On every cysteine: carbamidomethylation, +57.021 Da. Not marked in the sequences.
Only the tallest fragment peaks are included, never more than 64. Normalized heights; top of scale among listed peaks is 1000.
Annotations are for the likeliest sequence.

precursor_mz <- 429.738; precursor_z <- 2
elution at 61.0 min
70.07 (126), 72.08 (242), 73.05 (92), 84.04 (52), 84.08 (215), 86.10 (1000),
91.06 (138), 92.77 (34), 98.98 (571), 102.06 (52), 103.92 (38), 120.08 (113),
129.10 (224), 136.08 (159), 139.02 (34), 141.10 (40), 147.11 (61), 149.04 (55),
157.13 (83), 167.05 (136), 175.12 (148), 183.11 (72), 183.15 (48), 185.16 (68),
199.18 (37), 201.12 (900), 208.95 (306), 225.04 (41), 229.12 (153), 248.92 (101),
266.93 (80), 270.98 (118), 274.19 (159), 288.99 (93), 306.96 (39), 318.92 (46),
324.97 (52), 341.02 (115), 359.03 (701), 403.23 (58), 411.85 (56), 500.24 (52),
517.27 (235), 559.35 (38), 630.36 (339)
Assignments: L/I immonium = 86.10; a_2 = 201.12; y_5 = 630.36; V immonium = 72.08; y_4 = 517.27; y_2 = 274.19; b_2 = 229.12; y_1 = 175.12; y_3 = 403.23; E-H2O immonium = 84.04; E immonium = 102.06; y_4-NH3 = 500.24
Proposed peptides:
#1 DIINEVR (confidence 95%)
Mods: none
Share of listed intensity explained: 45%
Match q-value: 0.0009
Source protein: Hydroxyethylthiazole kinase (thiM, A0ABM5M2T7)
Location: 110-116
Species: Bacillus atrophaeus
Measured neutral mass: 857.461 Da

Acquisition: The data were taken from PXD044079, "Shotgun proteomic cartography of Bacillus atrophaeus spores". The sample is from Bacillus atrophaeus ATCC 9372. Sample details: strain: ATCC 9372; material: spores; extract: SDS-PAGE single band, trypsin digest. The peptides result from digestion with trypsin. MS/MS acquired on Q Exactive HF.